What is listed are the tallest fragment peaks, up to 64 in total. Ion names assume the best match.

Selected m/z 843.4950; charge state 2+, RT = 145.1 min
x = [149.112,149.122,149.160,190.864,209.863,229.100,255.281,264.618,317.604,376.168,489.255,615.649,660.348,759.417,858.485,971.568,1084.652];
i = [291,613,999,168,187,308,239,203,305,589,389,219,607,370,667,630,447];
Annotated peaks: 660.348 -> y6, 759.417 -> y7 +V, 858.485 -> y8 +V, 971.568 -> y9 +I, 1084.652 -> y10 +I, 229.100 -> int(PM), 376.168 -> int(PMF), 489.255 -> int(LPMF)
Proposed peptide: LLPMFIIVVPGMISR (fairly confident, 90%)
Calculated monoisotopic mass: 1684.9772 Da; Bonds covered: 5 of 14; Protein: Sodium/myo-inositol cotransporter (SLC5A3, P53794); Species: Homo sapiens; Neutral mass: 1684.975 Da; Order not shown by the fragments: L1-F5, P10-R15

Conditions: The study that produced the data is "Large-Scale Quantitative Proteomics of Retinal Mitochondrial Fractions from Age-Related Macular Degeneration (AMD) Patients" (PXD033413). The material is from Homo sapiens. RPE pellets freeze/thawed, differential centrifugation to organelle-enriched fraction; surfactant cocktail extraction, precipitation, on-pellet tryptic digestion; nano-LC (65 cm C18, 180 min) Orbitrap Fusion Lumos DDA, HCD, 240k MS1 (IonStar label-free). Conditions of this sample: material: retinal pigment epithelium, organelle-enriched fraction; clinical group: no AMD (Minnesota Grading System stage 1). The peptides result from digestion with trypsin. Run on Orbitrap Fusion Lumos.